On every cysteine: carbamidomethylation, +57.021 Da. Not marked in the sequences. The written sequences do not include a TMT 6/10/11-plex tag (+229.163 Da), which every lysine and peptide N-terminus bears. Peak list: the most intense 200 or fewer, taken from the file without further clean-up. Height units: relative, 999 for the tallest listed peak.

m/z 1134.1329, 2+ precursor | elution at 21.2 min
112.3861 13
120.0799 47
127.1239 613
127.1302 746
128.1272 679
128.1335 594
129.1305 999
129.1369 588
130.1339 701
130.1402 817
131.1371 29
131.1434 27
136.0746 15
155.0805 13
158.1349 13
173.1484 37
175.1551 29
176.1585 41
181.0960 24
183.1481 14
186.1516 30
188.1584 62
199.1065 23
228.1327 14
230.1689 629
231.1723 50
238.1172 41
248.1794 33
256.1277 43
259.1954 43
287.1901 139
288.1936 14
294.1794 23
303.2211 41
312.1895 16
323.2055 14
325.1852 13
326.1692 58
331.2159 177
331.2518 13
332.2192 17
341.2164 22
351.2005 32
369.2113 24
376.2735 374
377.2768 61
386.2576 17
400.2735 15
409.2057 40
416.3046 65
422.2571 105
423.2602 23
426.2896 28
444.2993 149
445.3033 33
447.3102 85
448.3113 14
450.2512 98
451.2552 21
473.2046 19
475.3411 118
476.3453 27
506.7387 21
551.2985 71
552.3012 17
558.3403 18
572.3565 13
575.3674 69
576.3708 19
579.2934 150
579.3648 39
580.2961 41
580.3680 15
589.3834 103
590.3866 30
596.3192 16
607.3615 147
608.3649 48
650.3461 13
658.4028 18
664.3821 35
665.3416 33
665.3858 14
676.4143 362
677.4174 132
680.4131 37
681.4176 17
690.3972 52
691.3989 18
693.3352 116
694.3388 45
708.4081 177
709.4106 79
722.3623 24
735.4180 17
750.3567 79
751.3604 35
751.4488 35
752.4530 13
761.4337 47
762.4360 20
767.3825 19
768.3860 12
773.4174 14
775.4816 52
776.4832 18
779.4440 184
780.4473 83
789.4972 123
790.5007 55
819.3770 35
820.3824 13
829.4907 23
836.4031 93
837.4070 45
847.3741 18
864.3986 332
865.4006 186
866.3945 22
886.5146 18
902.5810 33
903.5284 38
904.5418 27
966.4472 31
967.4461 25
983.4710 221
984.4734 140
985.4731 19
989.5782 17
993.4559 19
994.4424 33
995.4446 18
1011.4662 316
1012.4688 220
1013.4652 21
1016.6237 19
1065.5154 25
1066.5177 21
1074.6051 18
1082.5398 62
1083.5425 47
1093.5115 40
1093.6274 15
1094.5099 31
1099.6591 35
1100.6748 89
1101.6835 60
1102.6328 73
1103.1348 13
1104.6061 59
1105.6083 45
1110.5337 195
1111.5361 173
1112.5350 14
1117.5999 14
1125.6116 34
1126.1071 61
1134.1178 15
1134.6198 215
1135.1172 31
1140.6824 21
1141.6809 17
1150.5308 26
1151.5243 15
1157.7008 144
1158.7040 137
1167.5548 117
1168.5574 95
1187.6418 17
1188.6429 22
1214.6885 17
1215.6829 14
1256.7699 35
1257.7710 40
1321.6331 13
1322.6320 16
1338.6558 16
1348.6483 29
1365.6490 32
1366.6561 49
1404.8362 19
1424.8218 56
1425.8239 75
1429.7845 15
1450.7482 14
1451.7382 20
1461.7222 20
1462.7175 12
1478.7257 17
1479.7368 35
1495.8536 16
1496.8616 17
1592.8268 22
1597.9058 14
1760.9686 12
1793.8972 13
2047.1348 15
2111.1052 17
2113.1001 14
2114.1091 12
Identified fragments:
  127.1239 reporter
  127.1302 reporter
  128.1272 reporter
  128.1335 reporter
  129.1305 reporter
  129.1369 reporter
  130.1339 reporter
  130.1402 reporter
  131.1371 reporter
  131.1434 reporter
  136.0746 immonium Y
  230.1689 whole tag
  231.1723 whole tag M+1
  303.2211 a1
  326.1692 internal-PLD
  331.2159 b1
  332.2192 b1 M+1
  341.2164 internal-LQV
  376.2735 y1
  377.2768 y1 M+1
  416.3046 a2
  426.2896 b2-H2O
  444.2993 b2
  445.3033 b2 M+1
  447.3102 y2
  448.3113 y2 M+1
  473.2046 internal-PLDM(+15.99)
  558.3403 y3-NH3
  575.3674 y3
  576.3708 y3 M+1
  579.3648 a3
  580.3680 a3 M+1
  607.3615 b3
  608.3649 b3 M+1
  658.4028 y4-H2O
  676.4143 y4
  677.4174 y4 M+1
  680.4131 a4
  681.4176 a4 M+1
  690.3972 b4-H2O
  691.3989 b4-H2O M+1
  708.4081 b4
  709.4106 b4 M+1
  751.4488 a5
  752.4530 a5 M+1
  761.4337 b5-H2O
  762.4360 b5-H2O M+1
  775.4816 y5
  776.4832 y5 M+1
  779.4440 b5
  780.4473 b5 M+1
  886.5146 y6-NH3
  989.5782 b7
  1016.6237 y7
  1099.6591 y8-CH4SO
  1104.6061 b8
  1105.6083 b8 M+1
  1125.6116 precursor-NH3++
  1126.1071 precursor-NH3++ M+1
  1187.6418 b9-CH4SO
  1188.6429 b9-CH4SO M+1
  1214.6885 y9-CH4SO
  1215.6829 y9-CH4SO M+1
  1424.8218 y11-CH4SO
  1425.8239 y11-CH4SO M+1
  1495.8536 y12-CH4SO
  1496.8616 y12-CH4SO M+1
Proposed peptides:
  TIYTAPLDM(+15.99)LQVTQAK (50%)
  TIYTAPLDM(+15.99)IQVTQAK (50%)
I/L variants: identical fragment masses.

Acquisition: Digest: trypsin. Fragmentation was done with HCD.